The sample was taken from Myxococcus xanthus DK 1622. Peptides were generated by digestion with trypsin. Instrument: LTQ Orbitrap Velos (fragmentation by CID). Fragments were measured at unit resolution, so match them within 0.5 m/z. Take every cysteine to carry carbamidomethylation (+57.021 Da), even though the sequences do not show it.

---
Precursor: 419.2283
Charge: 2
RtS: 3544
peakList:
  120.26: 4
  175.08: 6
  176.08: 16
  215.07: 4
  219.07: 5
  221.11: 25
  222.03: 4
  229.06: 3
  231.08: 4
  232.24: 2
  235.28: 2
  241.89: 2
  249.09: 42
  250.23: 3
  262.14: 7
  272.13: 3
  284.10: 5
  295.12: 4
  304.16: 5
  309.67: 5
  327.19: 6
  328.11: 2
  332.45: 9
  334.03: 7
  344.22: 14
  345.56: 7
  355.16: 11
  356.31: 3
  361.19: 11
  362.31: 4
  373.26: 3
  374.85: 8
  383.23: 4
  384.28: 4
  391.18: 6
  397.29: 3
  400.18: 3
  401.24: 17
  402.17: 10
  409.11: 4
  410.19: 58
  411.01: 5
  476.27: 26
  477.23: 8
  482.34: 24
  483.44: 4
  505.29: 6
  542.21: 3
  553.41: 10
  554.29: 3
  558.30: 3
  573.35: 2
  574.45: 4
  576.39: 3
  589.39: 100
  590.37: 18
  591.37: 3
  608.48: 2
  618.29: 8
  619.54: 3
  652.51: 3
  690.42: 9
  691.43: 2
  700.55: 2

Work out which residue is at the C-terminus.
That is arginine (R).

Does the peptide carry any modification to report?
No reportable modification.

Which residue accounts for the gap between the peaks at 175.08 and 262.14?
Peak-to-peak difference 87.06; matches serine (S), residue mass 87.03.

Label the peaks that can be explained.
y1 +R (175.08); y2 +S (262.14); y3 +V (361.19); y4 +D (476.27); y5 +L (589.39); y6 +T (690.42); b2 +FT (249.09); b5 +LDV (576.39); b2-H2O (231.08); b5-H2O (558.30); a2 (221.11); b3-H2O or y3-NH3 (344.22); prec-H2O^2+ (410.19); y5 13C (590.37); y6 13C (691.43)

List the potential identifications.
- FTLDVSR, 99%

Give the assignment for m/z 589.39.
The annotation at m/z 589.39 is y5, which stands for the last 5 residues (LDVSR), charge 1+.